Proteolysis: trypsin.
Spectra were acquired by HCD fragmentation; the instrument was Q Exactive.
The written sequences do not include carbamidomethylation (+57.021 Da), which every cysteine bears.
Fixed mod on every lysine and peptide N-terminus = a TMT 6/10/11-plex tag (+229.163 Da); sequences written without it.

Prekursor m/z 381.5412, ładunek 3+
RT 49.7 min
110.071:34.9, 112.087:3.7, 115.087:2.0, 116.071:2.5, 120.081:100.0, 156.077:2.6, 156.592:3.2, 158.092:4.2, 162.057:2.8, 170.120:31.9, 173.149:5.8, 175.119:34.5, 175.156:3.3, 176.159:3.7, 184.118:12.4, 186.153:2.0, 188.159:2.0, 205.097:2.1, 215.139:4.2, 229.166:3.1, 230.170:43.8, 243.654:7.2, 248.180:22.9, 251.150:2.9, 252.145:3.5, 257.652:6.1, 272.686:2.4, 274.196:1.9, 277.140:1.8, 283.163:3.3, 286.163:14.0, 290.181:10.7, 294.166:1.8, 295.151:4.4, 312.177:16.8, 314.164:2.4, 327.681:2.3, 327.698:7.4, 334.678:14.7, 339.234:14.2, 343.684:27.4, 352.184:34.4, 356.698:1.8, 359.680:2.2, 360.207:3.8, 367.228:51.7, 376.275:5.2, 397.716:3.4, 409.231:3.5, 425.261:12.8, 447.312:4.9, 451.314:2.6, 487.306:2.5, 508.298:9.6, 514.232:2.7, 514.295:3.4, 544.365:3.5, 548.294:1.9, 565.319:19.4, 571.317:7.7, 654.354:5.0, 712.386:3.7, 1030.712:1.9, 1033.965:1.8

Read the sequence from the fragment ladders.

A neutral mass of 1141.602 Da follows from the precursor at m/z 381.5412 with charge 3+.

The y series is read from the C-terminus and starts from water plus a proton (19.018):
y1 175.119: +156.101 = R
y2 312.177: +137.058 = H
y3 425.261: +113.084 = L/I
From the final y ion to the whole peptide (MH+): 717.35 = a gap, not read here

b series | from N-terminus | start H+ (1.007):
b1 367.228: +366.221 = H with the terminal +229.16
b2 514.295: +147.067 = F
b3 571.317: +57.022 = G

From b 571.317, y 425.261 and the neutral mass: 147.04 = M(+15.99)

HFGM(+15.99)LHR matches; calculated mass 1141.602 Da. The masses do not tell L from I, so that choice is not read from the ladders.

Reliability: confident, 99%
Peak annotations:
mz,ion
110.071,immonium H
112.087,immonium R-NH3
120.081,immonium F
156.592,y2(2+)
158.092,y1-NH3
175.119,y1
184.118,b1(2+)
205.097,int(FG)
230.170,cleaved tag
251.150,int(LH)
257.652,b2(2+)
286.163,b3(2+)
294.166,y2-H2O
295.151,y2-NH3
312.177,y2
339.234,a1
359.680,b4(2+)
360.207,precursor-CH4SO(3+)
367.228,b1
425.261,y3
508.298,y4-CH4SO
514.295,b2
565.319,y5-CH4SO
571.317,b3
654.354,b4-CH4SO
712.386,y6-CH4SO